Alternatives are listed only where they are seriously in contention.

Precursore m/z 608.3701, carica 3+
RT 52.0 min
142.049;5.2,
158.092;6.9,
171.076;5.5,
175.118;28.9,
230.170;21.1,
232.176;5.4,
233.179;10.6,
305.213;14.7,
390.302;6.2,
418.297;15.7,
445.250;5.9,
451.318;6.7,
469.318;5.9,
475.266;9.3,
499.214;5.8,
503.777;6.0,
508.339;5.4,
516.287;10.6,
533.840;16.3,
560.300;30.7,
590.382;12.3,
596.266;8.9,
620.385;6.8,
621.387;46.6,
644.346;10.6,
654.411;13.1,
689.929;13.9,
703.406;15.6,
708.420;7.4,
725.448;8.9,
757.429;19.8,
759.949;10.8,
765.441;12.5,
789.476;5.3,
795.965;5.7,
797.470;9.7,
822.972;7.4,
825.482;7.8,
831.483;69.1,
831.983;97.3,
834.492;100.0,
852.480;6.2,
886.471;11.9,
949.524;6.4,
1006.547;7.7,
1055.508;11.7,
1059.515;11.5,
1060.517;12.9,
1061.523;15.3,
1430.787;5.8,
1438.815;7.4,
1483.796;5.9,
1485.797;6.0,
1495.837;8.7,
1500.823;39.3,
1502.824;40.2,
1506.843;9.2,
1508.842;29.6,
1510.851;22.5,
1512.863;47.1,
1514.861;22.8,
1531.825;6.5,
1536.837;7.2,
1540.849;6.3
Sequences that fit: {"(tmtpro)-LSK(tmtpro)ELQAAQAR": "very strong, 99%"}
Modifications: a TMTpro tag on the N-terminus and a TMTpro tag on K3 | Molecular formula: C67[13C]14H141N19[15N]4O23 | Calculated monoisotopic mass: 1822.0922 Da | Share of listed intensity explained: 21% | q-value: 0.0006 | Precursor neutral mass: 1822.088 Da | Residues whose order the peaks leave open: S2-K3
Peak assignments: 175.118 (y1), 445.250 (y4), 516.287 (y5), 644.346 (y6), 757.429 (y7), 886.471 (y8), 703.406 (y10++), 418.297 (b1), 469.318 (b3++), 533.840 (b4++), 590.382 (b5++), 654.411 (b6++), 689.929 (b7++), 725.448 (b8++), 789.476 (b9++), 158.092 (y1-NH3), 390.302 (a1), 305.213 (whole tag)

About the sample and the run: Source organism: Homo sapiens. The enzyme used for digestion was trypsin. Acquired on Orbitrap Exploris 480 with HCD.